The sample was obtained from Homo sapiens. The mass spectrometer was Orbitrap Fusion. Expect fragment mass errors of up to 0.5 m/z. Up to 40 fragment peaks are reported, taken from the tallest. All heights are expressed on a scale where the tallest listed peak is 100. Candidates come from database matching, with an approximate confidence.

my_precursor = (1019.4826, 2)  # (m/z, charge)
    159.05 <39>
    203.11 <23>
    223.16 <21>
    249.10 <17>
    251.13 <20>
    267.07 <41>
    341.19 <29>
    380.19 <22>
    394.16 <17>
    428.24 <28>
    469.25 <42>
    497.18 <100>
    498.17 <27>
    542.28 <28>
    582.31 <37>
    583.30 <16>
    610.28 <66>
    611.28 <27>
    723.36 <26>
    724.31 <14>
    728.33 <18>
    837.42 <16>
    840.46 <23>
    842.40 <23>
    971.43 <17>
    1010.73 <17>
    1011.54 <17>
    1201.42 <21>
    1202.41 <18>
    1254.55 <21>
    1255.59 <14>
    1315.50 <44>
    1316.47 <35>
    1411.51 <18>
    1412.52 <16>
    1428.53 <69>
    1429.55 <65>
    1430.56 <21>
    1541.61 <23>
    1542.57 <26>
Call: MVEHILNTEENWNSWK(+8)
ID confidence: very strong, 99%
Protein's organism: Homo sapiens; Precursor neutral mass: 2036.951 Da
Annotated peaks:
- immonium W, 159.05
- a2, 203.11
- y2, 341.19
- y3, 428.24
- a4, 469.25
- b4, 497.18
- b4 13C, 498.17
- y4, 542.28
- a5, 582.31
- b5, 610.28
- b5 13C, 611.28
- b6, 723.36
- b6 13C, 724.31
- y5, 728.33
- b7, 837.42
- y6, 842.40
- y7, 971.43
- precursor-H2O^2, 1010.73
- y9, 1201.42
- y9 13C, 1202.41
- y10, 1315.50
- y10 13C, 1316.47
- y11, 1428.53
- y11 13C, 1429.55
- y12, 1541.61
- y12 13C, 1542.57